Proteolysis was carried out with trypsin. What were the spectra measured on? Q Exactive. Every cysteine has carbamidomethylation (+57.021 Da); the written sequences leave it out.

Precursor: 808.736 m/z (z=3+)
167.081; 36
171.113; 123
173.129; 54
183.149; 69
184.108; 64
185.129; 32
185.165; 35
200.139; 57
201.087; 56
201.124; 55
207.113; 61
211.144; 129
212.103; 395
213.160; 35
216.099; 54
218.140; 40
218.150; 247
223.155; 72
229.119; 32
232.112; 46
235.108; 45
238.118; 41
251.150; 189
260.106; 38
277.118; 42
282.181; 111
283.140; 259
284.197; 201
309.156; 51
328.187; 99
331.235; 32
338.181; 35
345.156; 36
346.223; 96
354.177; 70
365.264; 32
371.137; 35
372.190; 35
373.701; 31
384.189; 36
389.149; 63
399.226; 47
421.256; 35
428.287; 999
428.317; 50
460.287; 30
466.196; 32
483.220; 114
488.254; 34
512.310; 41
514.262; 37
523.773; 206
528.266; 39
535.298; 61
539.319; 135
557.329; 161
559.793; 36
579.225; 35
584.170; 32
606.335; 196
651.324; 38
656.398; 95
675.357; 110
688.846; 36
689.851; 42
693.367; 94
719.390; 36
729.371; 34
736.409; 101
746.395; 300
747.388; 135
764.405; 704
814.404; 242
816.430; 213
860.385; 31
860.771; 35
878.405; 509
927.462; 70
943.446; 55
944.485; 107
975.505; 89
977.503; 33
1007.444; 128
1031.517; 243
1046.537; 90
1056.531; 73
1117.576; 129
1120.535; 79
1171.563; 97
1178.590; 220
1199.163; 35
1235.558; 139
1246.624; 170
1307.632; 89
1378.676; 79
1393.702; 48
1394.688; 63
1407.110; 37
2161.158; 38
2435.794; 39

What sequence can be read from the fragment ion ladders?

The precursor m/z of 808.736 at charge 3+ translates to a neutral mass of 2423.186 Da.

The y series goes from the C-terminus, and its starting value is water plus a proton (19.018):
y2 218.150: +199.132 = a gap that could be A + K
y3 331.235: +113.085 = L/I
y4 428.287: +97.052 = P
y5 557.329: +129.042 = E
y6 656.398: +99.069 = V
y7 816.430: +160.032 = C(+57.02)
y8 944.485: +128.055 = Q
y9 1031.517: +87.032 = S
y10 1178.590: +147.073 = F
y11 1307.632: +129.042 = E
y12 1378.676: +71.044 = A
From: last y ion; to: whole peptide (MH+); difference: 1045.52 = an unread stretch

b series, read from the N-terminus, starting from a proton (1.007):
b2 251.150: +250.143 = a gap that could be H + L/I
b4 421.256: +170.106 = a gap that could be A + V, or G + L/I
b5 535.298: +114.042 = N
b6 606.335: +71.037 = A
b7 693.367: +87.032 = S
b8 764.405: +71.038 = A
b10 975.505: +211.100 = a gap that could be N + P
b11 1046.537: +71.032 = A
b12 1117.576: +71.039 = A
b13 1246.624: +129.048 = E

So far the sequence reads <250.143><170.106>NASA<211.100>AAEFSQCVEPL<199.132>, with masses in place of the unread parts. Mass does not tell L from I, so L stands for either.

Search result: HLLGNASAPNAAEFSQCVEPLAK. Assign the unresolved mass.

250.143 = HL (calculated 250.143)
170.106 = LG (calculated 170.106)
211.100 = PN (calculated 211.096)
199.132 = AK (calculated 199.132)
Calculated mass 2423.190 Da; observed 2423.186 Da.

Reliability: secure, 99%
Labelled peaks: 428.287 is y4; 764.405 is b8; 212.103 is PN internal; 746.395 is b8-H2O; 283.140 is APN internal; 218.150 is y2; 1031.517 is y9; 1178.590 is y10; 816.430 is y7; 523.773 is b11(2+); 284.197 is LLG internal; 606.335 is b6; 251.150 is b2; 1246.624 is b13; 557.329 is y5; 539.319 is y5-H2O; 1117.576 is b12; 211.144 is PL internal; 171.113 is LG internal; 483.220 is PNAAE internal; 282.181 is PLA internal; 675.357 is b7-H2O; 944.485 is y8; 736.409 is a8; 346.223 is b3-H2O; 656.398 is y6; 693.367 is b7; 1046.537 is b11; 975.505 is b10; 1307.632 is y11; 1378.676 is y12; 223.155 is a2; 927.462 is y8-NH3; 354.177 is APNA internal; 183.149 is PL-CO internal; 184.108 is PN-CO internal; 389.149 is CVE internal; 535.298 is b5; 207.113 is FS-CO internal; 200.139 is y2-H2O; 201.087 is AE internal; 201.124 is y2-NH3; 216.099 is SQ internal; 232.112 is CV-CO internal; 235.108 is FS internal; 277.118 is EF internal; 260.106 is CV internal; 421.256 is b4; 371.137 is CVE-H2O internal; 338.181 is b7-H2O(2+); 488.254 is b10(2+); 185.129 is LA internal; 229.119 is VE internal; 331.235 is y3; 373.701 is b8-H2O(2+)